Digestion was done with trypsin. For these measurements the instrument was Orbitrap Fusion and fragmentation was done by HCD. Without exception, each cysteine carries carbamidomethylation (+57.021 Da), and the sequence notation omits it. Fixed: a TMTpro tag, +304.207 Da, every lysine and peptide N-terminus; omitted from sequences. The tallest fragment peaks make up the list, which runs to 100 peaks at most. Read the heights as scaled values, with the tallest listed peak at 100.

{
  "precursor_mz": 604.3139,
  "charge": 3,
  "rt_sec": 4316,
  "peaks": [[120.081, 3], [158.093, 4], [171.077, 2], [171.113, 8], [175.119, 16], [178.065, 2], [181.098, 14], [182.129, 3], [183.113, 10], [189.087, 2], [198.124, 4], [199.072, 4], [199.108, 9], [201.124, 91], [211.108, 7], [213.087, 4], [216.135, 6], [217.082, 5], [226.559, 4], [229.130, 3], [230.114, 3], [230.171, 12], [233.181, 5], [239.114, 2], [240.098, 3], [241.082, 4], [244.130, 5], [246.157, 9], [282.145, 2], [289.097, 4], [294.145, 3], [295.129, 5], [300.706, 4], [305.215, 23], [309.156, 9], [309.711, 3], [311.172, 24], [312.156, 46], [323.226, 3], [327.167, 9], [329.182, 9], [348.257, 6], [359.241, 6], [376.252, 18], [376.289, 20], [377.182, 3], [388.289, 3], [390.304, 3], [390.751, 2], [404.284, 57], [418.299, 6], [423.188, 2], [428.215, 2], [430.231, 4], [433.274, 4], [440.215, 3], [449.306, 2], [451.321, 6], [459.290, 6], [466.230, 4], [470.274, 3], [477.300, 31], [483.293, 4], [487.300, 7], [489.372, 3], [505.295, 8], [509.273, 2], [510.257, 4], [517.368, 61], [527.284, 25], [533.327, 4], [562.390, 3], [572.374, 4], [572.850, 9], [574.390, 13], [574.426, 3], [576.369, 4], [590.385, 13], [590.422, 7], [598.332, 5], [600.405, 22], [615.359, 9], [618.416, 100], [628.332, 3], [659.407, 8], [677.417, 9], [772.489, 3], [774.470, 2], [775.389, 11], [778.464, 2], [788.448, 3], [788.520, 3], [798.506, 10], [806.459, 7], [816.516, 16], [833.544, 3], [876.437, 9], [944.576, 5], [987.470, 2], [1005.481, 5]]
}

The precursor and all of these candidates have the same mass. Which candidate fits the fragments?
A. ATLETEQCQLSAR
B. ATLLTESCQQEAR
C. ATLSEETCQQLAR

The answer is C. Number of matched b and y ions: 5 for A, 5 for B and 13 for C.

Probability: 99%
Fragment assignments: 175.119 is y1, 246.157 is y2, 359.241 is y3, 487.300 is y4, 615.359 is y5, 775.389 is y6, 876.437 is y7, 1005.481 is y8, 376.252 is b1, 477.300 is b2, 590.385 is b3, 677.417 is b4, 806.459 is b5, 158.093 is y1-NH3, 229.130 is y2-NH3, 470.274 is y4-NH3, 598.332 is y5-NH3, 987.470 is y8-H2O, 459.290 is b2-H2O, 572.374 is b3-H2O, 659.407 is b4-H2O, 788.448 is b5-H2O, 348.257 is a1, 449.306 is a2, 562.390 is a3, 778.464 is a5, 305.215 is intact tag